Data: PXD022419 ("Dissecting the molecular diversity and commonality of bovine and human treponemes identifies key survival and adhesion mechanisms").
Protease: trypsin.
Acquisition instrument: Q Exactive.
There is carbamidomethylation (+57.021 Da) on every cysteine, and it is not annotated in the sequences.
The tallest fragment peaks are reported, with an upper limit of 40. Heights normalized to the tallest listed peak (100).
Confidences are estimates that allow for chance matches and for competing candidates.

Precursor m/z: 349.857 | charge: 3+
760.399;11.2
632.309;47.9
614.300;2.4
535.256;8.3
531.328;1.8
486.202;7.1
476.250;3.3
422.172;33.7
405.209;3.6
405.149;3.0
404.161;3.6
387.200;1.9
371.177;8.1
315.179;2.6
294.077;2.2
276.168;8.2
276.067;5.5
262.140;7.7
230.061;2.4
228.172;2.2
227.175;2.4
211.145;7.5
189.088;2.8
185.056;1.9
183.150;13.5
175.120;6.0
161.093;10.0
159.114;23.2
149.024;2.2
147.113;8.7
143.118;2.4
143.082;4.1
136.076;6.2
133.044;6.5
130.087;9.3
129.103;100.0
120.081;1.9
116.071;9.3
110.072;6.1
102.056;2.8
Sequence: TSVKPICDK
Certainty: 0.99
Could also be: none
Intensity explained: 69%
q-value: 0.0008
Neutral mass: 1046.549 Da
Peaks accounted for:
129.103: y1-H2O+
130.087: y1-NH3+
133.044: immonium C(cam)
147.113: y1+
161.093: a2+
189.088: b2+
262.140: y2+
371.177: int. PIC
404.161: y3-H2O+
405.149: y3-NH3+
422.172: y3+
486.202: int. PICD
535.256: y4+
614.300: y5-H2O+
632.309: y5+
760.399: y6+